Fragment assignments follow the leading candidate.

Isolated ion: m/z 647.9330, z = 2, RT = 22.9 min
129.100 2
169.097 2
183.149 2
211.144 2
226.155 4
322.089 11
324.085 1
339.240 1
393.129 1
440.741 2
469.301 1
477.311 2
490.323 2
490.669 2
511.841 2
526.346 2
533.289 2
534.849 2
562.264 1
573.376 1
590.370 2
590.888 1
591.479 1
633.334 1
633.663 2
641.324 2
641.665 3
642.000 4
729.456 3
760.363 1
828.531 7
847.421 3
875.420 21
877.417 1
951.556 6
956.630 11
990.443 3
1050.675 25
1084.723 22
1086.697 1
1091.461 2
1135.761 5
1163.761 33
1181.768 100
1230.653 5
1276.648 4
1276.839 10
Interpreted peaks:
729.456	y6
828.531	y7 +V
956.630	y8 +K
1084.723	y9 +K
1181.768	y10 +P
211.144	b2 +IP
339.240	b3 +K
490.323	b8++
1050.675	b9 +A
1163.761	b10 +L
573.376	b10-H2O++
183.149	a2
1135.761	a10
226.155	int PK
Call: IPKKVRKEALL
Chance of being right: 99%
Error: +1.4 ppm
Intensity explained: 67%
Bond coverage: 8 of 10
Protein: Dipeptidyl peptidase 9 (DPP9, Q86TI2)
Location: 91-101

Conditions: organism=Homo sapiens. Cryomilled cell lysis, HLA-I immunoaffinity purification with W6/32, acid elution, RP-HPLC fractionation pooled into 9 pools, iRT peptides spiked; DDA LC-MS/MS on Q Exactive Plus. Sample conditions: strain: C1R.B*07:02; material: B-lymphoblastoid cells; genotype: transfected with HLA-B*07:02; treatment: uninfected; extract: HLA class I peptides immunopurified with W6/32 antibody; fraction: pool 5. Take into account that no protease digestion was applied to these peptides.